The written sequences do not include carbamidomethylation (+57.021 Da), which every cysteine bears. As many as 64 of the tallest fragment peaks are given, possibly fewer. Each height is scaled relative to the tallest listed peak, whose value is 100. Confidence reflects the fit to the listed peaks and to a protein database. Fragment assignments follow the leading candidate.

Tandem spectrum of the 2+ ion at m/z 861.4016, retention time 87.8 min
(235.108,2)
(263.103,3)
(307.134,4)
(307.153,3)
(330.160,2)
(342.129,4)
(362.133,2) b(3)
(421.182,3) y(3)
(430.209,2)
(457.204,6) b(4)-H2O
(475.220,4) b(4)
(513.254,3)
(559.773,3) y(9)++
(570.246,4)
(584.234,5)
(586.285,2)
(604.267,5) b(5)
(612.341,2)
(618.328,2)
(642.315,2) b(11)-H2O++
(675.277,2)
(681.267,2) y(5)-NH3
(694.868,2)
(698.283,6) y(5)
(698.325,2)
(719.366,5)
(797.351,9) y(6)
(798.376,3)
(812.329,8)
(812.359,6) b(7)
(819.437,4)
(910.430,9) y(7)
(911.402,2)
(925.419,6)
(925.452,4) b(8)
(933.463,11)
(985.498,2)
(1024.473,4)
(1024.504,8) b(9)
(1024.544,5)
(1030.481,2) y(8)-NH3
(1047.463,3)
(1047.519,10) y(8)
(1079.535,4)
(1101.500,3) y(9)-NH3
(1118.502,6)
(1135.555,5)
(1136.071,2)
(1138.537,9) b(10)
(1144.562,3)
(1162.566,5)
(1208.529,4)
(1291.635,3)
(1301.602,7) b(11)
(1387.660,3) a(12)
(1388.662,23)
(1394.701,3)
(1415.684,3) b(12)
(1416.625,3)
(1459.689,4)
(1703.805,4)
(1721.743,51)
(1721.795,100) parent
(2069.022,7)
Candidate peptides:
1. (pyro)-QYSLEAHLVNYNCK	99%
Modifications: cyclisation to pyroglutamate on the N-terminus
Elemental formula: C76H112N20O24S
Monoisotopic mass: 1720.7879 Da
Intensity explained: 48%
From protein: Carbonic anhydrase (D915_008291, A0A4E0R4A4)
Order not shown by the fragments: Q1-S3, C13-K14

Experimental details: The biological material was derived from Fasciola hepatica. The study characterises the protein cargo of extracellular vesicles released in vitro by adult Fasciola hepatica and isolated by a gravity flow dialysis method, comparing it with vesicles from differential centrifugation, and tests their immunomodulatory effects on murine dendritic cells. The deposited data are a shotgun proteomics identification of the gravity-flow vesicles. Recorded for this sample: material: extracellular vesicles from excretory-secretory products; time: adult stage, 5 h culture; extract: gravity flow dialysis isolation. Proteolysis was carried out with trypsin.